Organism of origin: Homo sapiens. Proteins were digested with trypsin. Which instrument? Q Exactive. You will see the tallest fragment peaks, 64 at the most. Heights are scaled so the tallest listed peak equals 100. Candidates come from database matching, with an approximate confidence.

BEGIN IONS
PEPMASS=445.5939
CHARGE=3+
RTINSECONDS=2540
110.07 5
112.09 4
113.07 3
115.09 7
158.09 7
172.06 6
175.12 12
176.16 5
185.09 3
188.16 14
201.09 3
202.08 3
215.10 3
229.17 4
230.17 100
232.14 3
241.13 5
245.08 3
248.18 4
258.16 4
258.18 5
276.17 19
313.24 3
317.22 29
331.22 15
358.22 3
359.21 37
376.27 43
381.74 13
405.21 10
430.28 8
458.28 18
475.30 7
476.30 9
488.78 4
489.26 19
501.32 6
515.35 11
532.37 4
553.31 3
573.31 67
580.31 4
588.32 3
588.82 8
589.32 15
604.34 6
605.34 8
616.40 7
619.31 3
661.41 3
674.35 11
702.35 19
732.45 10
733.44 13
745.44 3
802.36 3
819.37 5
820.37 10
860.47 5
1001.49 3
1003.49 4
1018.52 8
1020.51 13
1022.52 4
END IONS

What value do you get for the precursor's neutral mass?
In daltons, 1333.760, from (m/z − 1.00728) × 3.

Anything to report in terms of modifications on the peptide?
Yes. Present: a TMT 6/10/11-plex tag on the N-terminus and a TMT 6/10/11-plex tag on K7.

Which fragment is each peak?
376.27 y1+ | 317.22 y3++ | 381.74 y4++ | 488.78 y6++ | 359.21 b1+ | 458.28 b2+ | 573.31 b3+ | 702.35 b4+ | 515.35 y2-NH3+ | 258.18 y2-NH3++ | 616.40 y3-NH3+ | 745.44 y4-NH3+ | 860.47 y5-NH3+ | 331.22 a1+ | 430.28 a2+ | 674.35 a4+ | 215.10 internal VD | 245.08 internal DE | 258.16 internal TR | 112.09 imm. R-NH3 | 230.17 intact tag

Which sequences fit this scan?
(tmt)-EVDETRK(tmt)
Confidence in the match: confident, 99%

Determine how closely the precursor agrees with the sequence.
Theory gives m/z 445.5942; the error is then -0.6 ppm.

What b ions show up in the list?
b1, b2, b3 and b4.